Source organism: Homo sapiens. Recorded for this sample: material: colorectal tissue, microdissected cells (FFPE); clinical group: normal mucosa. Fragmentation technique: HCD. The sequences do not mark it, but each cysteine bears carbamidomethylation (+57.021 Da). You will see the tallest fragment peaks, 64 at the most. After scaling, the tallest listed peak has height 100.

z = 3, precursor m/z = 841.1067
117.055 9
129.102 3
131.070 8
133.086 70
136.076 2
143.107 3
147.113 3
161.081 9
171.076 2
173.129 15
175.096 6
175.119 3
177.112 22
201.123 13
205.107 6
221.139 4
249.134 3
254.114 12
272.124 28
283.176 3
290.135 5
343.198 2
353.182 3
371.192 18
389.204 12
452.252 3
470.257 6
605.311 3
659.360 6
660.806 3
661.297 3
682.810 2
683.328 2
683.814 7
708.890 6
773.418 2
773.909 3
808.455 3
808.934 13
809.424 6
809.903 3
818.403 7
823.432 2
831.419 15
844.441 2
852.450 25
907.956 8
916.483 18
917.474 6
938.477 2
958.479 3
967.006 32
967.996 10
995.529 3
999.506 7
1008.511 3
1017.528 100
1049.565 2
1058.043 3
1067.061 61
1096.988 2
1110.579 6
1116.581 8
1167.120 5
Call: STTVVTTQSAEVGAAETTLTELRR
Conf.: 99%
Modifications: none
Formula: C104H181N31O41
Precursor error: -1.9 ppm
Protein: Keratin, type I cytoskeletal 18 (KRT18, P05783)
Species: Homo sapiens
Order taken from the database: S1-T2, G13-R23
Identified fragments:
- 171.076: b(2)-H2O
- 173.129: int TV-CO
- 175.119: y(1)
- 201.123: int TV
- 272.124: b(3)-H2O
- 290.135: b(3)
- 371.192: b(4)-H2O
- 389.204: b(4)
- 470.257: b(5)-H2O
- 659.360: y(12) 2+
- 708.890: y(13) 2+
- 773.418: y(14) 2+
- 808.934: y(15) 2+
- 852.450: y(16) 2+
- 916.483: y(17) 2+
- 958.479: b(10)-H2O
- 967.006: y(18) 2+
- 1017.528: y(19) 2+
- 1067.061: y(20) 2+
- 1167.120: y(22) 2+